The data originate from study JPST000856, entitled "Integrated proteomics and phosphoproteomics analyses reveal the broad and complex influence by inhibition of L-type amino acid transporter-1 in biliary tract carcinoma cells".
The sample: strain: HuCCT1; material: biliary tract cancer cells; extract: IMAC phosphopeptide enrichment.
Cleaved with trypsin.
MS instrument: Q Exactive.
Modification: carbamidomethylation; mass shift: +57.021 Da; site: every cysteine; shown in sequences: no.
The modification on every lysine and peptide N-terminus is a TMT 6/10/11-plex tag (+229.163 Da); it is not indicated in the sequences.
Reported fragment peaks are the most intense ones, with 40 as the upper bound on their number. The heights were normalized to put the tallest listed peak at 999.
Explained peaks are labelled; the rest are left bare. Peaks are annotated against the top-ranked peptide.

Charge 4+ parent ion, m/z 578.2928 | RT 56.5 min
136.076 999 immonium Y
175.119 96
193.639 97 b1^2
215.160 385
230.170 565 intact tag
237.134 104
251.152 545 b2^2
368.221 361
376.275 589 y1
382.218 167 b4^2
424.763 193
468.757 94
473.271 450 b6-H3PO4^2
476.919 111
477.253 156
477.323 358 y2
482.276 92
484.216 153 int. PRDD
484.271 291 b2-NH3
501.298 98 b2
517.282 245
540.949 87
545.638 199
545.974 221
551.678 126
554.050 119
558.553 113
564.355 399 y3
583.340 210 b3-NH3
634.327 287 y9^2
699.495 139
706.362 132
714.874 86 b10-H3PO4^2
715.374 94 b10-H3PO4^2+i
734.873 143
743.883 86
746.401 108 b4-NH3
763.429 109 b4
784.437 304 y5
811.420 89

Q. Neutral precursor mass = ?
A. 2309.142 Da, from (m/z − 1.00728) × 4.

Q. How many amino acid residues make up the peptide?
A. 15 residues long.

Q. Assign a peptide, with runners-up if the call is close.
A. RDVYLS(+79.97)PRDDGYSTK (confidence 99%)

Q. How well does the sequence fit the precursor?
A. Theoretical m/z = 578.2937, thus error = -1.6 ppm.

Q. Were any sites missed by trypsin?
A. 2, located after R1 and R8.